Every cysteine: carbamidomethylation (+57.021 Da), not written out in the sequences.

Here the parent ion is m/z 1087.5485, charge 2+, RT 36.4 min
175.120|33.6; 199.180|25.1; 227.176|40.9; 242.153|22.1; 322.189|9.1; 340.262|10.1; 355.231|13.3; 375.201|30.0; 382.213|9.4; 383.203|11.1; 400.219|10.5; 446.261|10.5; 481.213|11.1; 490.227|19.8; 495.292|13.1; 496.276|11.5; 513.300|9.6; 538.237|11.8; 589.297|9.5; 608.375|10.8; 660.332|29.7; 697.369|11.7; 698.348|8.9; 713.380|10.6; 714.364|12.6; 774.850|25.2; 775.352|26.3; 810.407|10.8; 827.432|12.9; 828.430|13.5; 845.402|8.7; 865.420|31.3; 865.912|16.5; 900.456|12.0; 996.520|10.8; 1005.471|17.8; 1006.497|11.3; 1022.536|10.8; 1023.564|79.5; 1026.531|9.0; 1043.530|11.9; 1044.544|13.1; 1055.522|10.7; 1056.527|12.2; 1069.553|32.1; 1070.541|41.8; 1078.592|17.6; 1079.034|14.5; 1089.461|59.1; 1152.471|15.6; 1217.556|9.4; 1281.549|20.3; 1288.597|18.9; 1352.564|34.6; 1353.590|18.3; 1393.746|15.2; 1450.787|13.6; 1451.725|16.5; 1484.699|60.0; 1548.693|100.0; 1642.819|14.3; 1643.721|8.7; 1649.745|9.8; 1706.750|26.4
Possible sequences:
1. ILLQGTPVAQ[+0.9840]M[+15.9949]TEDAVDAER (prob. 99%)
Theoretical neutral mass: 2173.0573 Da | Explained intensity: 43% | Bond coverage: 14 of 19 | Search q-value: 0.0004 | Source protein: Complement C3 (C3, P01024) | Protein's organism: Homo sapiens
Fragment annotation: 175.120 (y1), 199.180 (a2), 227.176 (b2), 340.262 (b3), 375.201 (y3), 400.219 (internal LQGT), 490.227 (y4), 589.297 (y5), 608.375 (b6-18), 660.332 (y6), 774.850 (y14(2+)), 775.352 (y7), 1079.034 (p-17(2+)), 1152.471 (y10), 1281.549 (y11), 1352.564 (y12), 1484.699 (y14-64), 1548.693 (y14), 1649.745 (y15), 1706.750 (y16)

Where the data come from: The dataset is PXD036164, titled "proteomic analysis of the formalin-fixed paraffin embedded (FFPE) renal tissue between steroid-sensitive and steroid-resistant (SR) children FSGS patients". In terms of species, the sample is from Homo sapiens. The sample: material: kidney biopsy, formalin-fixed paraffin-embedded; clinical group: focal segmental glomerulosclerosis (children). Digestion protease: trypsin. The mass spectrometer used was Q Exactive HF, with HCD as the fragmentation method.